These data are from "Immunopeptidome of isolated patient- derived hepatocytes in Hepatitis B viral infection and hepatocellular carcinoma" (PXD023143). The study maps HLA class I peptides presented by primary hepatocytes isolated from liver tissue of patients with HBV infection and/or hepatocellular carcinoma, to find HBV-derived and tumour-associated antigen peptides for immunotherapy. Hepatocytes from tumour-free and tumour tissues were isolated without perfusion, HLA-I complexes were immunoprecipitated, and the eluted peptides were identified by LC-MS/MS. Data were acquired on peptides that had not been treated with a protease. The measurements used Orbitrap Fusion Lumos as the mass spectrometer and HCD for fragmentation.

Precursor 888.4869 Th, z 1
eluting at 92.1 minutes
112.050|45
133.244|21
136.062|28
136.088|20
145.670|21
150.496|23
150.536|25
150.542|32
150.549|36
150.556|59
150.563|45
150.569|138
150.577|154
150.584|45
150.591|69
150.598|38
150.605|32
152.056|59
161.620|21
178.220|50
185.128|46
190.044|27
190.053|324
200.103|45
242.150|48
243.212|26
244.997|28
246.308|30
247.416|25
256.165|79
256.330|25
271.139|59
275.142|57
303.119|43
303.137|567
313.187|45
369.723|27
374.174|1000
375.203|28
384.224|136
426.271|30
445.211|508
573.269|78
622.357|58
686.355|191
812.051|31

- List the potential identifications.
  [+42.0106]-M[+15.9949]IAAQLLA (99%)

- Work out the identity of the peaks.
  185.128	y2-H2O
190.053	b1
200.103	int AQ
242.150	int QL
256.165	int IAA
271.139	int AAQ
275.142	a2
303.137	b2
313.187	int AQL
374.174	b3
384.224	int IAAQ
426.271	y4-H2O
445.211	b4
573.269	b5
622.357	b6-CH4SO
686.355	b6

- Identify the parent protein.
  Hexokinase-1 (HK1, P19367), residues 1 to 8.

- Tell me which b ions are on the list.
  b1, b2, b3, b4, b5 and b6.

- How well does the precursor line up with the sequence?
  Calc. m/z 888.4859, error +1.1 ppm.

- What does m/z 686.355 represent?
  The signal at m/z 686.355 is annotated b6: the first 6 residues (MIAAQL), charge 1+.